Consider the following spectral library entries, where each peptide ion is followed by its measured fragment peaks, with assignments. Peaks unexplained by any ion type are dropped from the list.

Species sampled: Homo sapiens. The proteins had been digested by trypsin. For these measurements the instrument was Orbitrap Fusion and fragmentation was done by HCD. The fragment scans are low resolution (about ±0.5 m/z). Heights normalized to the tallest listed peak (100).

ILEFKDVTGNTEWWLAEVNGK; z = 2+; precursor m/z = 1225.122
129.15	94	y1-H2O
147.13	31	y1
159.14	40	imm W
199.12	47	a2
204.16	45	y2
227.24	86	b2
301.16	25	y3-NH3
318.18	100	y3
356.27	78	b3
417.25	78	y4
503.24	31	b4
529.32	30	y5-NH3
546.26	93	y5
600.31	27	y6-NH3
617.35	88	y6
730.53	68	y7
746.40	64	b6
747.44	33	b6 isotope
845.57	68	b7
846.60	35	b7 isotope
916.45	87	y8
917.42	40	y8 isotope
946.47	43	b8
1102.68	67	y9
1103.65	31	y9 isotope
1216.39	76	precursor-H2O^2+
1231.51	31	y10
1446.72	29	y12
1503.84	54	y13
1604.84	45	y14
Certainty: 99%

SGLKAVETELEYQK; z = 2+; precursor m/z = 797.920
129.09	100	y1-H2O
136.09	18	imm Y
147.04	24	y1
240.09	21	b3-H2O
257.13	12	y2-H2O
258.13	30	b3
275.18	16	y2
368.15	13	b4-H2O
386.24	13	b4
438.28	21	y3
457.26	29	b5
458.28	11	b5 isotope
556.34	21	b6
567.29	11	y4
669.56	27	y11^2+
680.36	11	y5
754.40	15	y13^2+
915.45	14	b9
1039.38	28	y8
1040.45	18	y8 isotope
1138.54	31	y9
1157.48	14	b11
1158.57	10	b11 isotope
1209.56	41	y10
1210.58	32	y10 isotope
Certainty: 99%